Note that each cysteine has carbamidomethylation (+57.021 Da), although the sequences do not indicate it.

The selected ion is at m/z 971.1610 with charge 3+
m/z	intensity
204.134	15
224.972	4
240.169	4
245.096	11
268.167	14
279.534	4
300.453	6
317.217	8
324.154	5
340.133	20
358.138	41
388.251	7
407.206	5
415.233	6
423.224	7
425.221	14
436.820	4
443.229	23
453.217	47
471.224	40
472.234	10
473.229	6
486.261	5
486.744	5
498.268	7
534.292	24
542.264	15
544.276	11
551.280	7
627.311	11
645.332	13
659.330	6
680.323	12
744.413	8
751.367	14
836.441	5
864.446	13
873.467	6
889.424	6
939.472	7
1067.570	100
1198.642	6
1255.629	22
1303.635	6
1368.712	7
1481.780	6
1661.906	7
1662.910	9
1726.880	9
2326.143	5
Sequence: M(+15.99)HISQRLVCVDTRTMTAQALPDPVR
Chance of being right: 50%
Runners-up: MHISQRLVCVDTRTM(+15.99)TAQALPDPVR (10%)
Positional isomers that this scan does not fully resolve.
Annotated peaks (top candidate):
204.134	15	?
224.972	4	?
240.169	4	?
245.096	11	?
268.167	14	?
279.534	4	?
300.453	6	?
317.217	8	?
324.154	5	?
340.133	20	?
358.138	41	?
388.251	7	?
407.206	5	?
415.233	6	?
423.224	7	int LPDP
425.221	14	?
436.820	4	?
443.229	23	?
453.217	47	?
471.224	40	?
472.234	10	?
473.229	6	?
486.261	5	y_4
486.744	5	?
498.268	7	?
534.292	24	y_10 2+
542.264	15	?
544.276	11	?
551.280	7	?
627.311	11	?
645.332	13	?
659.330	6	?
680.323	12	?
744.413	8	?
751.367	14	b_6-H2O
836.441	5	y_15 2+
864.446	13	b_7-H2O
873.467	6	?
889.424	6	?
939.472	7	?
1067.570	100	y_10
1198.642	6	y_11
1255.629	22	?
1303.635	6	?
1368.712	7	?
1481.780	6	?
1661.906	7	?
1662.910	9	?
1726.880	9	?
2326.143	5	?

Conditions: Species sampled: Cupriavidus metallidurans CH34. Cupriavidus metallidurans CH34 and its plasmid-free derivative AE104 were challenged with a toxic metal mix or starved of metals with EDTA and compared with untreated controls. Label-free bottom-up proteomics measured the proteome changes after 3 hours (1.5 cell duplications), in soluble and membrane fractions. Conditions of this sample: medium: Tris-buffered mineral salt medium with sodium gluconate. Digested with trypsin. Fragment spectra were generated by HCD and measured on Orbitrap Exploris 480.